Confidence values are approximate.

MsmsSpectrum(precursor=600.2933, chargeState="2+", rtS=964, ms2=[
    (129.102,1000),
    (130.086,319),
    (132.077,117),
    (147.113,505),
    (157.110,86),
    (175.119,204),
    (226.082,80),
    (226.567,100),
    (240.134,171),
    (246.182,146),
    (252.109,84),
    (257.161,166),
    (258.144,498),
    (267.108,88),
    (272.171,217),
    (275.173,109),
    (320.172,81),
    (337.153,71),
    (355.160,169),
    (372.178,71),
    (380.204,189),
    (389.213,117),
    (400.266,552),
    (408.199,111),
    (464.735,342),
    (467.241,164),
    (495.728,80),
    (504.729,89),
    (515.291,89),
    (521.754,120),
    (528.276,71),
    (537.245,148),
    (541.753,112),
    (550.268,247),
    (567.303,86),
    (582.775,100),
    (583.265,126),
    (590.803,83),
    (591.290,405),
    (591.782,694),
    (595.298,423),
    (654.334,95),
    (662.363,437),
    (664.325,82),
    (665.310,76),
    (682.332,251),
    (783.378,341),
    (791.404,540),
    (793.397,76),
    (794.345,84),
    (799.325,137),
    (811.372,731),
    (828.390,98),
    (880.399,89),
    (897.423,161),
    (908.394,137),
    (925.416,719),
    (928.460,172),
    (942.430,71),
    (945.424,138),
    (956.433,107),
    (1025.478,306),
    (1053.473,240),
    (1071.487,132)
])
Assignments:
147.113 y1
275.173 y2
389.213 y3
320.172 b2
467.241 b3
595.298 b4
682.332 b5
811.372 b6
925.416 b7
1053.473 b8
129.102 y1-H2O
130.086 y1-NH3
257.161 y2-H2O
258.144 y2-NH3
1025.478 y8-H2O
664.325 b5-H2O
665.310 b5-NH3
794.345 b6-NH3
908.394 b7-NH3
567.303 a4
654.334 a5
783.378 a6
897.423 a7
591.290 precursor-H2O^2+
591.782 precursor-NH3^2+
Rank 1: RYFQSENQK, 99%
PTMs: none; Elemental formula: C52H78N16O17; Explained intensity: 56%; Bond coverage: 7 of 8; From protein: Inosine-5'-monophosphate dehydrogenase (guaB, H9UAF1); Species: Fervidobacterium pennivorans; Measured neutral mass: 1198.572 Da; Termini: one end was not made by the enzyme; Order not fixed by the main ion series: R1-Y2

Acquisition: Sample source (organism): Fervidobacterium pennivorans DSM 9078. Proteins were proteolysed with trypsin. These spectra were measured on Orbitrap Exploris 480.